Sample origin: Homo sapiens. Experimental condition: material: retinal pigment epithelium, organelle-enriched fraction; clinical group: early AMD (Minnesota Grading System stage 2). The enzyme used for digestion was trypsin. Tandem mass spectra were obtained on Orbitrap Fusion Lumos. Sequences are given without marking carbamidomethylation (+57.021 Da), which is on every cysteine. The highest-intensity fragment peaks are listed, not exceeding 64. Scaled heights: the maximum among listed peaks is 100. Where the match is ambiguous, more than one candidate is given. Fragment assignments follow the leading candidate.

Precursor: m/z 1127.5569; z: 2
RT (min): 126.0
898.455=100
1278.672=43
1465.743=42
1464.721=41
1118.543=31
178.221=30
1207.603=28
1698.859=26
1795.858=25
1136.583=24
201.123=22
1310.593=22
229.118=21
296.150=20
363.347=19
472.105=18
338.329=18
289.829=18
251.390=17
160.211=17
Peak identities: a2 = 201.123, b2 = 229.118, y16(2+) = 898.455, b10 = 1118.543, y10 = 1136.583, y12 = 1278.672, y13 = 1464.721, y15 = 1698.859
Best match: DLETPPHWAAYDTGLELLGR
Confidence in the match: probable, 90%
Calculated monoisotopic mass: 2253.1066 Da; Precursor error: -3.3 ppm; Share of listed intensity explained: 53%; Backbone bonds with an ion: 6 of 19; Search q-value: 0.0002; Taxon: Homo sapiens; Observed mass: 2253.099 Da; Order not fixed by the main ion series: D1-L2, E3-T4, P6-H7, Y11-R20